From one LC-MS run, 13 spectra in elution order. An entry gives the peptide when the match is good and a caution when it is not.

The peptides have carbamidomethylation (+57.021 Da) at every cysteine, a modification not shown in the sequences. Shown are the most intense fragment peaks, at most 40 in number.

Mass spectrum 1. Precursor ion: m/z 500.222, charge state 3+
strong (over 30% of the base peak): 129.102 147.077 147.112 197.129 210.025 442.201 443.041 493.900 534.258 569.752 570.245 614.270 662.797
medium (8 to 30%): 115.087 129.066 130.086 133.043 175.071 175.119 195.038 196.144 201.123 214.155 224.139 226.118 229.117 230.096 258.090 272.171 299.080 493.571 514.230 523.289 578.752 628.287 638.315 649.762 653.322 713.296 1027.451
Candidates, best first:
- SSPCQTSCYRPR, probability 90%
Fragment matches: 614.270 y9(2+), 442.201 y10(3+), 662.797 y10(2+), 534.258 y8(2+), 147.077 a2, 175.119 y1, 133.043 immonium C(cam), 175.071 b2, 272.171 y2

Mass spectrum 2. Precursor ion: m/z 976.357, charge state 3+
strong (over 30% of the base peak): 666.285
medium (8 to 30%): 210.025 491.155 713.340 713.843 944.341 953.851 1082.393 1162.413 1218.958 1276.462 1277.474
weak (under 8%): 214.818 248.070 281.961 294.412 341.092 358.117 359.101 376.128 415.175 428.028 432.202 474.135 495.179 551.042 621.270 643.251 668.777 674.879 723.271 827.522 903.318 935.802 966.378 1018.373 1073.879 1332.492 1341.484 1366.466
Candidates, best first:
- CSQDLCQETCCRPSCCQTTCCR, probability 90%
Fragment matches: 1162.413 y17(2+), 1276.462 y19(2+), 491.155 b4, 953.851 y14(2+), 1082.393 y16(2+), 1218.958 y18(2+), 248.070 b2, 1018.373 y15(2+), 358.117 b3-H2O, 903.318 y13(2+), 474.135 b4-NH3, 376.128 b3, 1073.879 y16-NH3(2+), 359.101 b3-NH3, 495.179 y3

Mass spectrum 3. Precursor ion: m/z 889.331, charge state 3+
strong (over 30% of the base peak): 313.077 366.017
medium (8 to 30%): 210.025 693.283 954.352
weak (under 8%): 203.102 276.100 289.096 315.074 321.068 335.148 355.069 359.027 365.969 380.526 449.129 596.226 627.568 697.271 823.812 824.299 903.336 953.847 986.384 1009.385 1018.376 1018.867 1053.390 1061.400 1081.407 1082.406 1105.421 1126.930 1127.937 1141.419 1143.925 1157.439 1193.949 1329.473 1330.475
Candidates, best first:
- DQGCGLETCCRPSCCQTTCCR, probability 90%
Fragment matches: 954.352 y14(2+) M+1, 953.847 y14(2+), 596.226 y4, 903.336 y13(2+), 1330.475 y10 M+1, 1018.376 y15(2+), 335.148 y2, 1329.473 y10, 697.271 y5

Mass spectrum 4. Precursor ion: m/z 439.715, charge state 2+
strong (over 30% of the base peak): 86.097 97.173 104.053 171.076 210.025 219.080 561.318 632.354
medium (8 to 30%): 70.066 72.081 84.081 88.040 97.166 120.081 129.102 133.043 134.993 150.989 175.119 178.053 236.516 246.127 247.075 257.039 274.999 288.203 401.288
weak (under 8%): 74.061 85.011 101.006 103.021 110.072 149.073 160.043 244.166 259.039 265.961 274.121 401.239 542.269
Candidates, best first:
- DMACLIR, probability 99%
Fragment matches: 632.354 y5, 219.080 a2, 86.097 immonium L/I, 104.053 immonium M, 561.318 y4, 175.119 y1, 247.075 b2, 401.288 y3, 246.127 int(CL-CO), 288.203 y2, 133.043 immonium C(cam), 88.040 a1, 274.121 int(CL)

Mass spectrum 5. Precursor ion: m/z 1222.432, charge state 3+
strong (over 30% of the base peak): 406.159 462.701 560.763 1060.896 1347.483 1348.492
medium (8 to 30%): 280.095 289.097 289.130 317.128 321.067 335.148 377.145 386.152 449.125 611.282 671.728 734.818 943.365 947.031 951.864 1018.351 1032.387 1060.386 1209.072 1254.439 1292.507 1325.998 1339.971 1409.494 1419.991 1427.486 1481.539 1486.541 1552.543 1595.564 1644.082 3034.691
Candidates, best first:
- VGCCSSCCPCCRGCCGGCCSTPVICCCRR with an M+2 precursor, probability 90%
Fragment matches: 560.763 y8(2+), 462.701 y6(2+), 1060.896 y17(2+) M+1, 406.159 y5(2+), 1060.386 y17(2+), 734.818 y11(2+), 951.864 y15(2+), 317.128 b3, 611.282 y9(2+), 289.130 a3, 943.365 y15-NH3(2+)

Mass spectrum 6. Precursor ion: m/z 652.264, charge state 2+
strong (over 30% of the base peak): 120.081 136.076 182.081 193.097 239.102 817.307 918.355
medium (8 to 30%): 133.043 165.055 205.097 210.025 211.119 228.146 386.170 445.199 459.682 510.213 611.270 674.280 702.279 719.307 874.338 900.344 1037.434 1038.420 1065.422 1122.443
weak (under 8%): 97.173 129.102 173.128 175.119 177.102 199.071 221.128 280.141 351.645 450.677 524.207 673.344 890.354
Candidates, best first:
- ARCGPCN[Deamidated]TFGY, probability 99%
Fragment matches: 120.081 immonium F, 182.081 y1, 239.102 y2, 918.355 b8, 817.307 b7, 136.076 immonium Y, 211.119 b2-NH3, 205.097 int(FG), 386.170 y3, 1065.422 b9, 702.279 b6, 900.344 b8-H2O, 1037.434 a9, 228.146 b2, 133.043 immonium C(cam), 445.199 b4, 1122.443 b10, 459.682 b8(2+), 351.645 b6(2+), 890.354 a8, 450.677 b8-H2O(2+), 524.207 b9-H2O(2+), 177.102 int(FG-CO)

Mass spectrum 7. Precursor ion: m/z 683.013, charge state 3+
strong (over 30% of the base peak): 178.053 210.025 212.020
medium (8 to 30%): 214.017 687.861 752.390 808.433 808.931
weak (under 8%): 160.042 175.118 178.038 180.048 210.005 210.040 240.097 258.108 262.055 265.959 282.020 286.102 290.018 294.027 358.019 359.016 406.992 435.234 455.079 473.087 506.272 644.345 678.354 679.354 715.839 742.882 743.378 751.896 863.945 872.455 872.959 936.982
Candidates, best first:
- SSEQLQSCQAEIIELRR, probability 90%
Fragment matches: 687.861 y11(2+), 808.931 y13(2+) M+1, 808.433 y13(2+), 751.896 y12(2+), 743.378 y12-NH3(2+), 175.118 y1, 679.354 y11-NH3(2+), 936.982 y15(2+), 872.959 y14(2+) M+1, 863.945 y14-NH3(2+), 872.455 y14(2+), 644.345 y10(2+), 742.882 y12-H2O(2+), 286.102 b3-H2O

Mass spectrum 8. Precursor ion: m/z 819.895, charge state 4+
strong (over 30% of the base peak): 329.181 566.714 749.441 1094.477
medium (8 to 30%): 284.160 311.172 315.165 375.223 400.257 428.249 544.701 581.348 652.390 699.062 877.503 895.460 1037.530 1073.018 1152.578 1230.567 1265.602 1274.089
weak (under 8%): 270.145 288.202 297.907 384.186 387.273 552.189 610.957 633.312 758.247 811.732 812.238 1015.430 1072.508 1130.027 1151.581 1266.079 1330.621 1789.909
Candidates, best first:
- ITNVSTISSNN[Deamidated]GCHPGGLTVNNCQPAGHVLR with an M+1 precursor, probability 85%
Fragment matches: 749.441 y7, 329.181 b3, 375.223 y7(2+), 311.172 b3-H2O, 877.503 y8, 400.257 a4, 1265.602 y11, 1274.089 y24(2+), 428.249 b4, 1073.018 y20(2+) M+1, 581.348 y5, 1037.530 y9, 895.460 y17(2+), 315.165 int(TNV), 652.390 y6, 1230.567 y23(2+), 1152.578 y10 M+1, 1330.621 y25(2+), 288.202 y2, 1151.581 y10, 1789.909 y17, 1130.027 y21(2+), 633.312 y11(2+), 1072.508 y20(2+), 387.273 y3

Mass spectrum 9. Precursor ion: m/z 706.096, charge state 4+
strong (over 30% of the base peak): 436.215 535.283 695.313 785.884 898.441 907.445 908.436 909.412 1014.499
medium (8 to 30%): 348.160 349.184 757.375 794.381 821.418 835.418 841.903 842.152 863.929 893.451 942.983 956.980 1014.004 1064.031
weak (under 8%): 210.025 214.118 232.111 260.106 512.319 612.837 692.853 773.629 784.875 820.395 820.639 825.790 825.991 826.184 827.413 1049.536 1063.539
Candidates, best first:
- RLLEGEEQRLCEGVGSVN[Deamidated]VCVSSSR, probability 95%
Fragment matches: 695.313 y6, 436.215 y4, 1014.499 b18(2+), 898.441 b16-H2O(2+), 909.412 y8, 785.884 b13(2+), 907.445 b16(2+), 535.283 y5, 835.418 b14(2+), 863.929 b15(2+), 956.980 b17(2+), 794.381 y7, 1064.031 b19(2+), 757.375 b12(2+), 348.160 y6(2+), 349.184 y3, 232.111 int(VC-CO), 612.837 b10(2+), 692.853 b11(2+), 260.106 int(VC), 512.319 b4, 214.118 int(GVG)

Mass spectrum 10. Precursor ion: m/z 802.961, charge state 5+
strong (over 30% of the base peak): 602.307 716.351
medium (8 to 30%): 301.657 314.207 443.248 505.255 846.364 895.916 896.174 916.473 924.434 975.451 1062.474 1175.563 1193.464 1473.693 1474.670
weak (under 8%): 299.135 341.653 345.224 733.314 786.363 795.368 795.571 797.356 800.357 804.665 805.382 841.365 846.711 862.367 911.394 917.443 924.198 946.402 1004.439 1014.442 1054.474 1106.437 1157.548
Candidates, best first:
- SLLESEDCKLPSNPCATTNACDKSTGPCISNPCGLR with an M+1 precursor, probability 60%
- SLLESEDCKLPSN[Deamidated]PCATTNACDKSTGPCISNPCGLR, probability 15%
- SLLESEDCKLPSNPCATTN[Deamidated]ACDKSTGPCISNPCGLR, probability 15%
Fragment matches for the first candidate: 602.307 y5, 716.351 y6, 1175.563 b10, 301.657 y5(2+), 314.207 b3, 916.473 y8, 1473.693 b13, 1062.474 b9, 505.255 y4, 1474.670 y27(2+), 846.364 y23(3+), 443.248 b4, 786.363 y7-NH3, 345.224 y3, 946.402 b26(3+), 911.394 y16(2+), 299.135 int(PSN), 1054.474 y19(2+), 1157.548 b10-H2O

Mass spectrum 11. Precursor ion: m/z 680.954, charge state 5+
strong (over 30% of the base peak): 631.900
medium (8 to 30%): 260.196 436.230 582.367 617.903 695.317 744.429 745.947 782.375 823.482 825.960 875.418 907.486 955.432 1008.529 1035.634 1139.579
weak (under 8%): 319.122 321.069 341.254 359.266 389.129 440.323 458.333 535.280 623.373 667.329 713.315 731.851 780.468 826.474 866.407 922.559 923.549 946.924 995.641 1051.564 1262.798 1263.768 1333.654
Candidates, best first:
- KVIVTVQARPAVPMCWTEGHMTYGNDVVLK with an M+1 precursor, probability 99%
Fragment matches: 631.900 b12(2+), 582.367 b11(2+), 782.375 y14(2+), 875.418 y15(2+), 745.947 b14(2+), 955.432 y16(2+), 1008.529 y9, 1139.579 y10, 744.429 y7, 260.196 y2, 907.486 y8, 825.960 b15(2+), 458.333 y4, 359.266 y3, 389.129 int(PMC), 1262.798 b12, 667.329 y12(2+), 440.323 b4, 713.315 y18(3+), 946.924 y16-NH3(2+), 731.851 y13(2+), 866.407 y15-H2O(2+), 341.254 b3, 1333.654 y12, 995.641 b9

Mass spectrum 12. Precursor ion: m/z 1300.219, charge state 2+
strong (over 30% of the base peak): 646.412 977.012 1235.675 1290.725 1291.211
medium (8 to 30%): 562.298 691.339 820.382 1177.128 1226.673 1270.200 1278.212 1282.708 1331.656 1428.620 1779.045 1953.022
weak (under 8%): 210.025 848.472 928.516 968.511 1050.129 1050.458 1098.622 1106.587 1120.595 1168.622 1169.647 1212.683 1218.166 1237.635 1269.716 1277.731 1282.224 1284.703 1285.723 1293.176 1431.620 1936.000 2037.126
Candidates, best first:
- RLYEEEIRVLQAHISDTSVIVK with an M+1 precursor, probability 90%
Fragment matches: 1291.211 precursor-NH3(2+), 977.012 b16(2+), 646.412 y6, 820.382 b6, 1226.673 b21(2+), 1953.022 b16, 1177.128 b20(2+), 562.298 b4, 1779.045 y16, 691.339 b5, 2037.126 y18, 1120.595 b19(2+), 1098.622 y10, 848.472 y8, 1169.647 y11, 1168.622 b20-NH3(2+), 1936.000 b16-NH3, 1284.703 b10-NH3

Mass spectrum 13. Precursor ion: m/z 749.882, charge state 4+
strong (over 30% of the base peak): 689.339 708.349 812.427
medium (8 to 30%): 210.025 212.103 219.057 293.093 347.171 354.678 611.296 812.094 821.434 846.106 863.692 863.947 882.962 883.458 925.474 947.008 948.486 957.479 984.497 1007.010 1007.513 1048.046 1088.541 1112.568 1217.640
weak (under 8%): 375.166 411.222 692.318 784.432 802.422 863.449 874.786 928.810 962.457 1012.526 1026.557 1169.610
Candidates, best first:
- AFFRWLYVAM[Oxidation]LRMTEDHVLPELN[Deamidated]K, probability 15%
- AFFRWLYVAMLRM[Oxidation]TEDHVLPELN[Deamidated]K, probability 15%
Fragment matches for the first candidate: 708.349 b5, 354.678 b5(2+), 984.497 b7, 1007.513 y17(2+) M+1, 948.486 y16-H2O(2+), 1088.541 y18(2+), 821.434 b6, 1007.010 y17(2+), 925.474 y16-CH4SO(2+), 957.479 y16(2+), 874.786 b21(3+), 411.222 b6(2+)

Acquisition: Sample origin: Homo sapiens. Sample conditions: material: hair. Proteins were cut into peptides with trypsin. Tandem mass spectra were obtained on Q Exactive by means of HCD fragmentation.